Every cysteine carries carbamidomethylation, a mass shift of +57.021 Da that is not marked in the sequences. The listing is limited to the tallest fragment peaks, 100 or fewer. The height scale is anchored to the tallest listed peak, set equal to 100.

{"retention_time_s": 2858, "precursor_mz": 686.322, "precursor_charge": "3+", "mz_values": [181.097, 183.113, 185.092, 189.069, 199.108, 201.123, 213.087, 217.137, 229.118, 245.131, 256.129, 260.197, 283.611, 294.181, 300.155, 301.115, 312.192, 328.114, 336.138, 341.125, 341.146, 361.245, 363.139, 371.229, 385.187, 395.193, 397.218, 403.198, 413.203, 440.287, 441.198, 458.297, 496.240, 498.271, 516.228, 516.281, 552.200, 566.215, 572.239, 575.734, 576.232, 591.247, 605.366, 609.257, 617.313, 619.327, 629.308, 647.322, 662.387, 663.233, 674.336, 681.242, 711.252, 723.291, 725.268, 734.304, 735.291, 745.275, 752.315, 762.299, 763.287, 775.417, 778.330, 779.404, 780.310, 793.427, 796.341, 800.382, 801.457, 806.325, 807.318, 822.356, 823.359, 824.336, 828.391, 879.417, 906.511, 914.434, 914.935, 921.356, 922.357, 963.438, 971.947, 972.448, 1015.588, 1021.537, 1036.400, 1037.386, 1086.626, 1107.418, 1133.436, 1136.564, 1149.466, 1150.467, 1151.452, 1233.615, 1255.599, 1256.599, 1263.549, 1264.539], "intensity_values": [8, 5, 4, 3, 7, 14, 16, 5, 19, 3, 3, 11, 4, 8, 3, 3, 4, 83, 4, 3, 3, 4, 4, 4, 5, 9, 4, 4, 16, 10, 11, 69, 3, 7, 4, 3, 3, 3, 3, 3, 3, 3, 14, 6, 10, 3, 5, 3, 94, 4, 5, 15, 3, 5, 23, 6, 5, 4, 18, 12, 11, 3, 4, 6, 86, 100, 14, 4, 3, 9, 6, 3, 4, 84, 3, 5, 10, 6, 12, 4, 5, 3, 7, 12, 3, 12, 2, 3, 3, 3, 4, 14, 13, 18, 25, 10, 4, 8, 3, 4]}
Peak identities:
ion	m/z
y2+ +IK	260.197
y3+ +T	361.245
y4+ +P	458.297
y5+ +F	605.366
y6+ +G	662.387
y7+ +M	793.427
y7++	397.218
y8+ +I	906.511
y9+ +D	1021.537
y10+ +D	1136.564
y11+ +P	1233.615
y11++	617.313
b2+ +ID	229.118
b3+ +A	300.155
b7+	725.268
b8+ +V	824.336
b11+ +PDD	1151.452
y4-H2O+	440.287
y5-H2O++	294.181
y7-H2O+	775.417
y18-H2O++	963.438
b8-H2O+	806.325
b8-NH3+	807.318
b11-H2O+	1133.436
a2+	201.123
a8+	796.341
int(PT-H2O)	181.097
int(PD-CO)	185.092
int(MG)	189.069
int(PT)	199.108
int(PD)	213.087
int(IM-CO)	217.137
int(IM)	245.131
int(PTI)	312.192
int(PDD)	328.114
int(MGF)	336.138
int(GFPT)	403.198
int(PDDI)	441.198
int(PDDIM)	572.239
Call: IDATANDVPDDIMGFPTIK and an aluminium ion in place of three protons (+23.958 Da), position not fixed by the fragments
Probability correct: 90%

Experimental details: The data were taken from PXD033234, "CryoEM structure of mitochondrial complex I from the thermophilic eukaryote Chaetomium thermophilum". Sample: Thermochaetoides thermophila. Mitochondrial complex I was purified from the thermophilic fungus Chaetomium thermophilum for a cryo-EM structure study. A single proteomic run checks the protein composition of the purified complex. Digestion of the proteins employed trypsin. Run on Orbitrap Fusion Lumos, fragmented with HCD.